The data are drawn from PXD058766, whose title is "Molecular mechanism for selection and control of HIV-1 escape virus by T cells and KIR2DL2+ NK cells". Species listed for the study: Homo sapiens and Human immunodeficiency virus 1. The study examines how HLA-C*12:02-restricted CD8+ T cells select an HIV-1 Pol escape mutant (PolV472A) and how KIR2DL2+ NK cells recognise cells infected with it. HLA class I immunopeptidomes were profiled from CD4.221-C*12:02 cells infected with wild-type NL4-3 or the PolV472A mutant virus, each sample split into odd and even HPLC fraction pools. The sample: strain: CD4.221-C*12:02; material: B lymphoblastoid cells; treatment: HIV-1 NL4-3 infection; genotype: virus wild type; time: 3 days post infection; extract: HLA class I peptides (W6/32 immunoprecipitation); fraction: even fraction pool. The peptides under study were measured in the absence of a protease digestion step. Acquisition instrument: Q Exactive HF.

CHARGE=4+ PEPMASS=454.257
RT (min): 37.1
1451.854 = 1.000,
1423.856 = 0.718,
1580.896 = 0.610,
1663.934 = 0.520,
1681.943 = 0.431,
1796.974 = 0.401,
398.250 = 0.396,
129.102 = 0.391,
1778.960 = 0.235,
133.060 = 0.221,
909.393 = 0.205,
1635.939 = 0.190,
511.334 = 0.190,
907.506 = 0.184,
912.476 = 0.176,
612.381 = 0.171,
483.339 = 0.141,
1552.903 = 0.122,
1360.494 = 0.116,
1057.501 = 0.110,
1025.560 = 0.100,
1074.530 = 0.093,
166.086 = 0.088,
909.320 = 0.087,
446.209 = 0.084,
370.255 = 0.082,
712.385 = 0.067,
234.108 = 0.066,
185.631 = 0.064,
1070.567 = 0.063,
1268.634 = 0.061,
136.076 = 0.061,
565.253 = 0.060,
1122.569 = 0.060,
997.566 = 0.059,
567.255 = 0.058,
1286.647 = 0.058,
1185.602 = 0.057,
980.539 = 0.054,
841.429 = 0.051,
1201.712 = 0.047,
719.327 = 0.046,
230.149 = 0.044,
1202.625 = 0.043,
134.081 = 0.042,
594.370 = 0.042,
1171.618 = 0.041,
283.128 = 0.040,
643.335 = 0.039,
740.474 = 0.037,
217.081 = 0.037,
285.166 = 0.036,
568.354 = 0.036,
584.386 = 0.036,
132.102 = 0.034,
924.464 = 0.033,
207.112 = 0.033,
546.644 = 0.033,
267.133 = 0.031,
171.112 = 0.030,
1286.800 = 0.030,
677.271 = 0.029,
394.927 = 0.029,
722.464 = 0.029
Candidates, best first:
- GRAIITKSFARIHETN 99%
PTMs: none; Molecular formula: C79H132N26O23; Calculated monoisotopic mass: 1812.9959 Da; Share of listed intensity explained: 64%; Bond coverage: 9 of 15; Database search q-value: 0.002; Source protein: Aconitate hydratase, mitochondrial (ACO2, Q99798); Precursor neutral mass: 1812.999 Da; Order taken from the database: G1-A3, S8-R11, I12-H13
Ion assignments:
  133.060 y1+
  134.081 b3-H2O++
  217.081 y2-NH3+
  230.149 int(TK)
  234.108 y2+
  285.166 b3+
  370.255 a4+
  398.250 b4+
  483.339 a5+
  511.334 b5+
  584.386 a6+
  594.370 b6-H2O+
  612.381 b6+
  643.335 y11-H2O++
  722.464 b7-H2O+
  740.474 b7+
  907.506 prec++
  1057.501 y9-NH3+
  1074.530 y9+
  1185.602 y10-NH3+
  1201.712 b11+
  1202.625 y10+
  1286.647 y11-NH3+
  1423.856 a13+
  1451.854 b13+
  1552.903 a14+
  1580.896 b14+
  1663.934 b15-H2O+
  1681.943 b15+